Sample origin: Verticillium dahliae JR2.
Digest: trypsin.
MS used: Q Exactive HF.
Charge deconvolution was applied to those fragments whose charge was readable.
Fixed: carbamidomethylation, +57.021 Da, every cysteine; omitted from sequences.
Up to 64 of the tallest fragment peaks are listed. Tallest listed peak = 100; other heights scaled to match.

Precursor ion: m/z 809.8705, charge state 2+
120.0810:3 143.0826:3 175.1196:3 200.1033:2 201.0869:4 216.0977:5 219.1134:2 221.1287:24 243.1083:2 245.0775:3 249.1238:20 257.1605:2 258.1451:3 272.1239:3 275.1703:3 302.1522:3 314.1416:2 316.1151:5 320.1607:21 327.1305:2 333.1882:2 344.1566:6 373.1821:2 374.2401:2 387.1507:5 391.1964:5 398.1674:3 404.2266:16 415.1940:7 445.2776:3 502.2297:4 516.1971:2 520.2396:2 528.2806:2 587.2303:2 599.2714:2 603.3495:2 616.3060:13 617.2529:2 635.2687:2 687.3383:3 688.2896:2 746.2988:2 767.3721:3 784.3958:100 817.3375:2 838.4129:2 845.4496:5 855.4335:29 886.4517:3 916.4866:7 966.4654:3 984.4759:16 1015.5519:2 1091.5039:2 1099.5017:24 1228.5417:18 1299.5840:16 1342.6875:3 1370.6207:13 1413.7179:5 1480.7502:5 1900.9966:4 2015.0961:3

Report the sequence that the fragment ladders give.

For the precursor at m/z 809.8705 in charge state 2+, the neutral mass is 1617.726 Da.

y ladder, read from the C-terminal end, beginning with water plus a proton (19.018):
y1 175.1196: +156.1018 = R
y3 333.1882: +158.0686 = a gap, perhaps A + S, or G + T
y4 404.2266: +71.0384 = A
y6 616.3060: +212.0794 = a gap, perhaps D + P
y7 687.3383: +71.0323 = A
y8 784.3958: +97.0575 = P
y9 855.4335: +71.0377 = A
y10 984.4759: +129.0424 = E
y11 1099.5017: +115.0258 = D
y12 1228.5417: +129.0400 = E
y13 1299.5840: +71.0423 = A
y14 1370.6207: +71.0367 = A
Difference between MH+ and the last y ion: 248.11 = a gap, perhaps F + T

Starting from a proton (1.007), the b series reads from the N-terminus:
b2 249.1238: +248.1165 = a gap, perhaps F + T
b3 320.1607: +71.0369 = A
b4 391.1964: +71.0357 = A
b5 520.2396: +129.0432 = E
b6 635.2687: +115.0291 = D

Putting the steps together: [gap 248.1165]AAEDEAPA[gap 212.0794]A[gap 158.0686]R. This is not a full sequence.

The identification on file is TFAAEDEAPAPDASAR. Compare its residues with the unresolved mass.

- TF: calculated 248.116, observed 248.1165
- PD: calculated 212.080, observed 212.0794
- SA: calculated 158.069, observed 158.0686
Peptide mass: 1617.727 Da (calculated).

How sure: very high
Labelled peaks: 120.0810 imm F, 143.0826 int AA, 175.1196 y1, 201.0869 int AE, 219.1134 int FA, 221.1287 a2, 245.0775 int ED, 249.1238 b2, 272.1239 int AAE, 302.1522 b3-H2O, 316.1151 int AED, 320.1607 b3, 333.1882 y3, 387.1507 int AAED, 391.1964 b4, 404.2266 y4, 502.2297 b5-H2O, 520.2396 b5, 616.3060 y6, 617.2529 b6-H2O, 635.2687 b6, 687.3383 y7, 746.2988 b7-H2O, 767.3721 y8-NH3, 784.3958 y8, 817.3375 b8-H2O, 838.4129 y9-NH3, 855.4335 y9, 966.4654 y10-H2O, 984.4759 y10, 1099.5017 y11, 1228.5417 y12, 1299.5840 y13, 1370.6207 y14